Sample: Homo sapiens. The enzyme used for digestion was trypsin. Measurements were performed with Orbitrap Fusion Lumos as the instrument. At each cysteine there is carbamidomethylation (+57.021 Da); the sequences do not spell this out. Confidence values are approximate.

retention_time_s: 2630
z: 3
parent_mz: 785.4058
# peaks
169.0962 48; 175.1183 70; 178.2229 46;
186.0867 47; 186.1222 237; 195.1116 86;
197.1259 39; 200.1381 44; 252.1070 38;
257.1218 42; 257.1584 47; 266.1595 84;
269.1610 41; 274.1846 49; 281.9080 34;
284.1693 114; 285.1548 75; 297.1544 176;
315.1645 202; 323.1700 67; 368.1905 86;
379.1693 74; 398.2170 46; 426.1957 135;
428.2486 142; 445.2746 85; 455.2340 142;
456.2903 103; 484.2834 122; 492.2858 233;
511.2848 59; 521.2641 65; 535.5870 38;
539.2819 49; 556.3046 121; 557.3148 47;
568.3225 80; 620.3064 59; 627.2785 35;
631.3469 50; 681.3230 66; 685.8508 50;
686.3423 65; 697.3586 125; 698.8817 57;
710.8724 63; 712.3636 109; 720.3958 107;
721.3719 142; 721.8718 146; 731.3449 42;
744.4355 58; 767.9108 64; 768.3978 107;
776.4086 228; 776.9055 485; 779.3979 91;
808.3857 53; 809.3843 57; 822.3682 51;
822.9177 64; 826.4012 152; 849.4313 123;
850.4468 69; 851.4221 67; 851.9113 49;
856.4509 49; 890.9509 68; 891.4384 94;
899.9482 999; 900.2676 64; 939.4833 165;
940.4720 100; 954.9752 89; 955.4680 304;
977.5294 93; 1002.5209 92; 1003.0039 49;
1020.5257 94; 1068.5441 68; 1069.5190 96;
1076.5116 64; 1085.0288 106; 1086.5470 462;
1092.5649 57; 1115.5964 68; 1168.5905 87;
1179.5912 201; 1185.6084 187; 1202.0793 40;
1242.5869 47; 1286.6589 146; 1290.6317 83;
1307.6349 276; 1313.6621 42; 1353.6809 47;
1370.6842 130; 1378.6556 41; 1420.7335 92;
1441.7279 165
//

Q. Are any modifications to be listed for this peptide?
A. No, none.

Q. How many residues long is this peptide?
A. 21 residues long.

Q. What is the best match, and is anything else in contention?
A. GKELQPGSHIQSDKEIDAFVR [99%]

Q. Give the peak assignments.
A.
175.1183 y1
274.1846 y2
492.2858 y4
720.3958 y6
849.4313 y7
977.5294 y8
1092.5649 y9
1179.5912 y10
1307.6349 y11
1420.7335 y12
710.8724 y12^2
779.3979 y13^2
822.9177 y14^2
851.4221 y15^2
899.9482 y16^2
1020.5257 y18^2
1085.0288 y19^2
186.1222 b2
315.1645 b3
428.2486 b4
556.3046 b5
257.1584 y2-17
1290.6317 y11-17
890.9509 y16-18^2
891.4384 y16-17^2
954.9752 y17-18^2
955.4680 y17-17^2
1076.5116 y19-17^2
169.0962 b2-17
297.1544 b3-18
539.2819 b5-17
809.3843 b15-17^2
379.1693 PGSH internal
620.3064 PGSHIQ internal

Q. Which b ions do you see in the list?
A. b2, b3, b4 and b5.

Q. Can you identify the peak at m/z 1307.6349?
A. That's y11 at m/z 1307.6349, in other words the last 11 residues (QSDKEIDAFVR), charge 1+.

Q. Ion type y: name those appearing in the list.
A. y1, y2, y4, y6, y7, y8, y9, y10, y11, y12, y13, y14, y15, y16, y18 and y19.